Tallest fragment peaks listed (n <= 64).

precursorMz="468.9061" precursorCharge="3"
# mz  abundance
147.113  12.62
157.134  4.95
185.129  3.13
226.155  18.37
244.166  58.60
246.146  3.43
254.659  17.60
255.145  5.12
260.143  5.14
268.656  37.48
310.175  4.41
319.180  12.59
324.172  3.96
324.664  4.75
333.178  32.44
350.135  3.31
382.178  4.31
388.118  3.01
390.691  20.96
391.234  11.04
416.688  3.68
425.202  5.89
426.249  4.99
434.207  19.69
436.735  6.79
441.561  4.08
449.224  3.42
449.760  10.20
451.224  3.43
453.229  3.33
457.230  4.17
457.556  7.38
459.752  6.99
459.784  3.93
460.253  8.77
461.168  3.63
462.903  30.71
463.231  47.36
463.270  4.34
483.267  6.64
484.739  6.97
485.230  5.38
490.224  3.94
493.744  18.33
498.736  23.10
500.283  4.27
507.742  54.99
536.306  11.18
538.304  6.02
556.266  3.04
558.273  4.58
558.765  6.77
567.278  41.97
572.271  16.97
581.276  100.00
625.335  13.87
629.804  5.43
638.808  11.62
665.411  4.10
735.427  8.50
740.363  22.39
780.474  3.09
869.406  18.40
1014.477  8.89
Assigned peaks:
m/z 147.11: y1
m/z 226.16: y2-18
m/z 244.17: y2
m/z 260.14: b5-17(2+)
m/z 268.66: b5(2+)
m/z 324.17: b6-18(2+)
m/z 324.66: b6-17(2+)
m/z 333.18: b6(2+)
m/z 350.14: int DSF
m/z 382.18: b7-17(2+)
m/z 390.69: b7(2+)
m/z 391.23: y3
m/z 425.20: b8-18(2+)
m/z 434.21: b8(2+)
m/z 462.90: precursor-18(3+)
m/z 463.23: precursor-17(3+)
m/z 498.74: b9-18(2+)
m/z 507.74: b9(2+)
m/z 536.31: b5
m/z 538.30: y4
m/z 572.27: b10-18(2+)
m/z 581.28: b10(2+)
m/z 625.34: y5
m/z 629.80: b11(2+)
m/z 638.81: y11(2+)
m/z 740.36: y6
m/z 869.41: y7
m/z 1014.48: b9
Possible sequences: {"KRGGHEDSFFPK": 0.99}
Modifications: none; Elemental formula: C63H93N19O18; Error: +1.3 ppm; Share of listed intensity explained: 71%; Bond coverage: 8 of 11; Species: Toxoplasma gondii; Measured neutral mass: 1403.696 Da; Order taken from the database: R2-H5

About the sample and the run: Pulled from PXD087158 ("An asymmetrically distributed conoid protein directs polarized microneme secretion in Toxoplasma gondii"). The sample originates from Toxoplasma gondii ME49. Conditions of this sample: extract: streptavidin enrichment of biotinylated proteins, in-gel tryptic digest. The enzyme used for digestion was trypsin.